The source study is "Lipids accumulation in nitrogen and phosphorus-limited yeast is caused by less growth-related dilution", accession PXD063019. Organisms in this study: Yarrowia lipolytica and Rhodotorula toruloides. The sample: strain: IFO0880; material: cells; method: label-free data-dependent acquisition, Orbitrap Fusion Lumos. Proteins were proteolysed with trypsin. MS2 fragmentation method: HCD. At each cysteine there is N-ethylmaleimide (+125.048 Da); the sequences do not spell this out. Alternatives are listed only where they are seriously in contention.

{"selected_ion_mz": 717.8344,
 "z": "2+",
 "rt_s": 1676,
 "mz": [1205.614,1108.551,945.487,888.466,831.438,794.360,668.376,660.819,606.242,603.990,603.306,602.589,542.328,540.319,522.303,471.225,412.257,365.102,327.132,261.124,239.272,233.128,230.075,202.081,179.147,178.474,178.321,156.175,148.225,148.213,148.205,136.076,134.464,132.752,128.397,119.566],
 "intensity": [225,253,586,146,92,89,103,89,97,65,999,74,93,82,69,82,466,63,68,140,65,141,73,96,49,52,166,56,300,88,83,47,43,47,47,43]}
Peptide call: NDPYGGYQQPPAK
Probability correct: 99%
Formula: C64H91N17O21
Monoisotopic mass: 1433.6575 Da
Mass error: -2.3 ppm
Backbone bonds with an ion: 9 of 12
Organism: Rhodotorula toruloides
Order not shown by the fragments: P10-K13
Annotated peaks:
immonium Y 136.076
a2 202.081
b2 230.075
internal PY-CO 233.128
internal PY 261.124
b3 327.132
y4 412.257
y5 540.319
y11++ 603.306
y12++ 660.819
y6 668.376
y7 831.438
y8 888.466
y9 945.487
y10 1108.551
y11 1205.614